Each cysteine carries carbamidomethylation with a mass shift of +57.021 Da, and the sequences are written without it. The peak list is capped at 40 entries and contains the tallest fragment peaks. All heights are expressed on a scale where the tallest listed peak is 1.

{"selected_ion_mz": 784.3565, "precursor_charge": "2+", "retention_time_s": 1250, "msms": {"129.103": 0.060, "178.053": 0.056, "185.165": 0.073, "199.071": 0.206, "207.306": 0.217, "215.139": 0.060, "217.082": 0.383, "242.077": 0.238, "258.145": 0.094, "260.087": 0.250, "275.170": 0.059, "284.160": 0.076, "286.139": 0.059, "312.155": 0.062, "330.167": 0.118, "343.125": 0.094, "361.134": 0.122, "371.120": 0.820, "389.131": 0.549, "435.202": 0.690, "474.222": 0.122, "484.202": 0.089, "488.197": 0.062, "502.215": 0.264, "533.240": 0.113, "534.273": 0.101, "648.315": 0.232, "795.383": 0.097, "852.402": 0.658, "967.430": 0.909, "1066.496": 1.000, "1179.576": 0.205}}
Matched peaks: 1066.496 y9+; 967.430 y8+; 371.120 b4-H2O+; 435.202 y3+; 852.402 y7+; 389.131 b4+; 217.082 SE internal; 502.215 b5+; 260.087 b3+; 242.077 b3-H2O+; 648.315 y5+; 199.071 SE-H2O internal; 1179.576 y10+; 474.222 a5+; 361.134 a4+; 330.167 SEI internal; 534.273 y4+; 795.383 y6+; 258.145 y2-NH3+; 484.202 b5-H2O+; 312.155 SEI-H2O internal; 129.103 y1-H2O+; 275.170 y2+
Possible identities:
- GDSEIVDGFNVCQK	0.99
Chemical formula: C65H102N18O25S | Calculated mass: 1566.6984 Da | Bond coverage: 10 of 13 | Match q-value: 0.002 | Measured neutral mass: 1566.698 Da | Peptide ends: one end was not made by the enzyme

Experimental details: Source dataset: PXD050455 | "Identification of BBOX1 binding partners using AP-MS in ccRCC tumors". Source species: Homo sapiens. Sample conditions: material: cell-derived xenograft tumor; extract: HA-agarose immunoprecipitate, tryptic digest. Protease used: trypsin. MS/MS on Q Exactive HF, fragmentation by HCD.